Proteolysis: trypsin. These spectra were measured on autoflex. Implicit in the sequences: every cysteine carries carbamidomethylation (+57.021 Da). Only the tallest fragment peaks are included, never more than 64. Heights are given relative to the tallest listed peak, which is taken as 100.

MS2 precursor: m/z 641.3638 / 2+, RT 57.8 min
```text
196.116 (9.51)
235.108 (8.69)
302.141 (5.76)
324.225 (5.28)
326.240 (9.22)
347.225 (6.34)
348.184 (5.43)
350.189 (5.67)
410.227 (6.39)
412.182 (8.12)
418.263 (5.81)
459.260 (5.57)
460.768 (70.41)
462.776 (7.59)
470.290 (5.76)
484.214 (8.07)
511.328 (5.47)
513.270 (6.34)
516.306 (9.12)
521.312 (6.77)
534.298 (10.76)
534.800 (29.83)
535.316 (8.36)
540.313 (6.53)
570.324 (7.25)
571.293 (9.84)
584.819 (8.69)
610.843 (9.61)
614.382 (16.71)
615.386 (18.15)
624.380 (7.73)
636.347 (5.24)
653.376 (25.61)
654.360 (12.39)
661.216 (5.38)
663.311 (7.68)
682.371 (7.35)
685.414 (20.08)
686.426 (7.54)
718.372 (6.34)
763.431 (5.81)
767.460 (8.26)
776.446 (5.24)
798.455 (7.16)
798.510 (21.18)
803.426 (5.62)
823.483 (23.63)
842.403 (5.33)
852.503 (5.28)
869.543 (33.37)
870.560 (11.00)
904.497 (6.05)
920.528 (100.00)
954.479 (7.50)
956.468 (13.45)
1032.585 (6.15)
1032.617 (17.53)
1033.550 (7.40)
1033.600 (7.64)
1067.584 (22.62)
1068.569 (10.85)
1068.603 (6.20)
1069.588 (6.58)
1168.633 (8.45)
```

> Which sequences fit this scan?
1. ITFPGLHELVR (99%)

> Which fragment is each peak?
920.528  y8
460.768  y8(2+)
653.376  y5
823.483  y7
1067.584  y9
534.298  y9(2+)
516.306  y4
584.819  y10(2+)
1168.633  y10
459.260  b4
636.347  y5-NH3
Apparently also in the isolation window: TFYALAPVATVK (2+), giving y3 347.225, b3 412.182, y4 418.263, y6 614.382, y9 869.543